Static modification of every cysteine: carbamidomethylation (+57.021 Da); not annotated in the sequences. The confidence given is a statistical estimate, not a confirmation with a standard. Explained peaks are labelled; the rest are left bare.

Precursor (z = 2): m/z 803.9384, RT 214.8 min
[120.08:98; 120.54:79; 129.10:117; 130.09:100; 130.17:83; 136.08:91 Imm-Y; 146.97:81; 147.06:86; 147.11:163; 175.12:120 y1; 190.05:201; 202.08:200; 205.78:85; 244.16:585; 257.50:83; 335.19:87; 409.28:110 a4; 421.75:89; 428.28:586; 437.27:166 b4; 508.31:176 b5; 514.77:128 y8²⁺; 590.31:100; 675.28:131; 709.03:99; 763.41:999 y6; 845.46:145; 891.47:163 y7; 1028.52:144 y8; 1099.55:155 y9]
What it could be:
#1 (pyro)-QVLIAAHQPSYQLR, probability 90%
Chemical formula: C73H115N21O20; Precursor mass error: -0.3 ppm; Backbone bonds with an ion: 6 of 13; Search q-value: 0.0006; From protein: Acetyl-CoA carboxylase (TRIADDRAFT_22916, B3RSH2); Protein positions: 995-1008; Neutral mass: 1605.862 Da

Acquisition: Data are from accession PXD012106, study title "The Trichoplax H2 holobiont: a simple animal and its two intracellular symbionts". The sample derives from Trichoplax sp. H2. Experimental condition: material: whole animals. Protease used: trypsin. Instrument: Q Exactive (fragmentation by HCD).